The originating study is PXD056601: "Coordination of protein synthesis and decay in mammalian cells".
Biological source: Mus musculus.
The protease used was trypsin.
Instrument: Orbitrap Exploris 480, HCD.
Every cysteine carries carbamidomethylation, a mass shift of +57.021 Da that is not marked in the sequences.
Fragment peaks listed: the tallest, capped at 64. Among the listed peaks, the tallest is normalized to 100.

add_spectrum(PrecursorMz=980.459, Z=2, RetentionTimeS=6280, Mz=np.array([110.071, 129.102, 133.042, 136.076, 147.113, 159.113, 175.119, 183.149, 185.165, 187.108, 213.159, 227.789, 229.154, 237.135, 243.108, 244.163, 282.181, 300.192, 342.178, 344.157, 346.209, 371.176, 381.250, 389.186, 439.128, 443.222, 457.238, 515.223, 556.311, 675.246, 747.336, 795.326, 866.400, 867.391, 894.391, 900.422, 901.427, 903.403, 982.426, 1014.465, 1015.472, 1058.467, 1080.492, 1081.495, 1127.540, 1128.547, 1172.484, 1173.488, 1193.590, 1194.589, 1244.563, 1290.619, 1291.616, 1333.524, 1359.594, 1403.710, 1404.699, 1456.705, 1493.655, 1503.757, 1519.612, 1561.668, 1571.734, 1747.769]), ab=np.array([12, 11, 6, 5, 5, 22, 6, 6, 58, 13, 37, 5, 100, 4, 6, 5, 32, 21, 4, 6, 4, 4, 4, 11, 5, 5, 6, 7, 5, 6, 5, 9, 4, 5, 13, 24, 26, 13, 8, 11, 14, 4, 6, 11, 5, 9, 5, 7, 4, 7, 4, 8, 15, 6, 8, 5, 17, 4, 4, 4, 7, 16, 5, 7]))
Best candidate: IVSVGDDQ[Deamidated]EIHVYDCPI (70%); alternatively IVSVGDDQEIHVYDCPI at M+1 (10%)
The extra dalton could be deamidation or an isotope peak.
Fragment annotation, assuming the first: {"110.071": "immonium H", "133.042": "immonium C(cam)", "136.076": "immonium Y", "159.113": "internal-VS-CO", "185.165": "a2", "187.108": "internal-VS", "213.159": "b2", "229.154": "y2", "237.135": "internal-HV", "282.181": "b3-H2O", "300.192": "b3", "371.176": "y3-H2O", "381.250": "b4-H2O", "389.186": "y3", "439.128": "internal-YDC", "515.223": "internal-HVYD", "903.403": "y7", "1127.540": "y9-H2O", "1456.705": "b13", "1561.668": "y13", "1571.734": "b14", "1747.769": "y15"}